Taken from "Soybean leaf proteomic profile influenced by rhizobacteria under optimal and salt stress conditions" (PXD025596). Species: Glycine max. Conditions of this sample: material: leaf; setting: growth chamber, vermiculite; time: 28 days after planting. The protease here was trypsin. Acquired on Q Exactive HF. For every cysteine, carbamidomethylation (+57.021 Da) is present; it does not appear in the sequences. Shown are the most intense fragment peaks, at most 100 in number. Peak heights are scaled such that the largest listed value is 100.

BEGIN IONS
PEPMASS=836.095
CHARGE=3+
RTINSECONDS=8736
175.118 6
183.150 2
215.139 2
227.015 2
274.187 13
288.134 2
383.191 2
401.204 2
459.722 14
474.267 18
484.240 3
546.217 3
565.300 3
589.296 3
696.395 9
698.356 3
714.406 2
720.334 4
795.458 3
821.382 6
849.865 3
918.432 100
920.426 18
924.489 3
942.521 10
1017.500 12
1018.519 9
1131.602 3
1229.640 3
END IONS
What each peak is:
mz,ion
175.118,y1
215.139,int IT
274.187,y2
383.191,b4-18
401.204,b4
459.722,y8^2+
474.267,y4
589.296,y5
696.395,b7-18
714.406,b7
720.334,y6
795.458,b8-18
821.382,y7
918.432,y8
942.521,b9
1017.500,y9
1229.640,b12-18
Likeliest peptide: LGTEITVVEFASEIVPTMDAEVR - 99%
Modified residues: none
Elemental formula: C110H180N26O38S
Bond coverage: 11 of 22
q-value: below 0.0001
Taxon: Glycine max
Precursor neutral mass: 2505.263 Da
Order not shown by the fragments: L1-E4, I5-V7, V8-E9, F10-I14, A20-E21